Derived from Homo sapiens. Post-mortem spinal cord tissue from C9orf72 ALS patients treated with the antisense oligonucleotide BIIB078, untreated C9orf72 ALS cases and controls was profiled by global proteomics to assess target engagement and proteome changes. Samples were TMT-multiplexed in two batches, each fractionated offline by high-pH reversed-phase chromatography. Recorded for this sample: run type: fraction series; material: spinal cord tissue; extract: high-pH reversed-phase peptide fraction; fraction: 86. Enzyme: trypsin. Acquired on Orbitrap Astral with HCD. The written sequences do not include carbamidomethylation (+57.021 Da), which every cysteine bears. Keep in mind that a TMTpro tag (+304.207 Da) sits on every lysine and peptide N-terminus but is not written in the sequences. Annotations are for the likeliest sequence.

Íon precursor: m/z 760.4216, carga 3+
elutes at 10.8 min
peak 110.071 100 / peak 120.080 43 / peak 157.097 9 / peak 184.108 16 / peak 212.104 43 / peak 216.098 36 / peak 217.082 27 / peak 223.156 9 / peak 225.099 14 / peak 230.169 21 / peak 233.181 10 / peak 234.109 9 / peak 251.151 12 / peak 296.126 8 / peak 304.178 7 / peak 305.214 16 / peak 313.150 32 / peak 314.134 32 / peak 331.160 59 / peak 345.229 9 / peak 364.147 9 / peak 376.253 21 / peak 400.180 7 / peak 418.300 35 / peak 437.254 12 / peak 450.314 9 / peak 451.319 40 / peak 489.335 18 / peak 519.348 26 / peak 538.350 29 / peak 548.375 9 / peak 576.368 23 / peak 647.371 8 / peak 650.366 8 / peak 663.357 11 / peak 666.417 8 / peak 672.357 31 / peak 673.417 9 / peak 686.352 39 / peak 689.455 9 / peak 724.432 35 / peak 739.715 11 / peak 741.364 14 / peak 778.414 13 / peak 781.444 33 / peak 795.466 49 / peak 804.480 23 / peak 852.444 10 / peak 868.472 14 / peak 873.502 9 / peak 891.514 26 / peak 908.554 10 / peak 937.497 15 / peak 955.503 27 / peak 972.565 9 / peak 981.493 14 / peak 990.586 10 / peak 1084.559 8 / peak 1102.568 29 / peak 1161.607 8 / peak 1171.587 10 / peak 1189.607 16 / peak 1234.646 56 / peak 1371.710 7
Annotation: y1 at 451.319; y2 at 538.350; y3 at 724.432; y4 at 795.466; y5 at 908.554; y12++ at 852.444; b1 at 376.253; b2 at 489.335; b3 at 576.368; b4 at 689.455; b5 at 804.480; b6 at 891.514; b7 at 990.586; b9 at 1234.646; b10 at 1371.710; b10++ at 686.352; b12++ at 778.414; b6-H2O at 873.502; b7-H2O at 972.565; a3 at 548.375; internal HL-CO at 223.156; internal HL at 251.151; imm(H) at 110.071; intact tag at 305.214
Rank 1: ALSIDSVEDHLAWSK
Match probability: 0.99
Mods: only the fixed ones
Chemical formula: C90[13C]14H165N21[15N]4O31
Precursor mass error: -1.1 ppm
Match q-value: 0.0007
Organism: Homo sapiens
Precursor neutral mass: 2278.243 Da
Cleavage: one end was not made by the enzyme